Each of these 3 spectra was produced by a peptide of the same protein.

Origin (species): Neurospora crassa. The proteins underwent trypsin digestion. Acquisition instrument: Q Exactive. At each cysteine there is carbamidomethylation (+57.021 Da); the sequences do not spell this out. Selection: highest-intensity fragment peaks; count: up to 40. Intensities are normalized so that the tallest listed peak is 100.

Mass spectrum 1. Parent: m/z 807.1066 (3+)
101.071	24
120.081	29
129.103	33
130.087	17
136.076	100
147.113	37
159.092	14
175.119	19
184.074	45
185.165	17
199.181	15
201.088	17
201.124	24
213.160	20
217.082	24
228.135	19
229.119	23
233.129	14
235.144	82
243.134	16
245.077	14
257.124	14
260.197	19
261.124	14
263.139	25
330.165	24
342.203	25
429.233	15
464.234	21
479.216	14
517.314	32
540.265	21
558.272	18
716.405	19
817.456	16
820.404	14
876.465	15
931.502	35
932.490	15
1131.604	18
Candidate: YVSEIVELVQQSLNTAQWALK
Match probability: 90%
Peak assignments:
m/z 101.071: immonium Q
m/z 129.103: y1-H2O+
m/z 130.087: y1-NH3+
m/z 136.076: immonium Y
m/z 147.113: y1+
m/z 159.092: immonium W
m/z 185.165: internal IV-CO
m/z 201.124: internal SL
m/z 213.160: internal IV
m/z 217.082: internal SE
m/z 228.135: internal VQ
m/z 229.119: internal VE
m/z 235.144: a2+
m/z 243.134: internal EI
m/z 257.124: internal QQ
m/z 260.197: y2+
m/z 263.139: b2+
m/z 330.165: internal SEI
m/z 342.203: internal EIV
m/z 429.233: internal VSEI
m/z 479.216: b4+
m/z 517.314: y4+
m/z 716.405: y6+
m/z 817.456: y7+
m/z 820.404: b7+
m/z 931.502: y8+
m/z 1131.604: y10+

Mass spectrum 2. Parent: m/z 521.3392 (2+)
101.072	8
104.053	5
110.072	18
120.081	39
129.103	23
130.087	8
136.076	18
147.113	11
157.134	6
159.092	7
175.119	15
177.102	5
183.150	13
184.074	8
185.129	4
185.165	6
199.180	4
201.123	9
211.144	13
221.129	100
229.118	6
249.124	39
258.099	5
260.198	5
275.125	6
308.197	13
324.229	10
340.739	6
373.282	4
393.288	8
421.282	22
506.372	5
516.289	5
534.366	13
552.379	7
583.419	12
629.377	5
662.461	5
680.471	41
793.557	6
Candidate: TFLPPLLLK
Match probability: 99%
Peak assignments:
m/z 120.081: immonium F
m/z 129.103: y1-H2O+
m/z 130.087: y1-NH3+
m/z 147.113: y1+
m/z 183.150: internal LP-CO
m/z 211.144: internal LP
m/z 221.129: a2+
m/z 249.124: b2+
m/z 260.198: y2+
m/z 308.197: internal LPP
m/z 324.229: internal PLL
m/z 340.739: y6++
m/z 373.282: y3+
m/z 421.282: internal LPPL
m/z 534.366: internal PPLLL
m/z 583.419: y5+
m/z 680.471: y6+
m/z 793.557: y7+

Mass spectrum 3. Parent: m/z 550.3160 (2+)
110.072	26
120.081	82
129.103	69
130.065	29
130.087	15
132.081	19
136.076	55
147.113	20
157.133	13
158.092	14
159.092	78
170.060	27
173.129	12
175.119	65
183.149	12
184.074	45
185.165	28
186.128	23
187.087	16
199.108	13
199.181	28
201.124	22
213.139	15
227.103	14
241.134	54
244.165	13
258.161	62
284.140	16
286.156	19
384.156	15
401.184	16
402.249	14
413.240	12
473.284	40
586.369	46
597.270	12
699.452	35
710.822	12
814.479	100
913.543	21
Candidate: WVDILAVAGR
Match probability: 99%
Peak assignments:
m/z 158.092: y1-NH3+
m/z 159.092: immonium W
m/z 175.119: y1+
m/z 258.161: a2+
m/z 286.156: b2+
m/z 401.184: b3+
m/z 402.249: y4+
m/z 413.240: internal DILA
m/z 473.284: y5+
m/z 586.369: y6+
m/z 699.452: y7+
m/z 814.479: y8+
m/z 913.543: y9+

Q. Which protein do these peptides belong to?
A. ARM repeat-containing protein (NCU00770, Q7SFV9).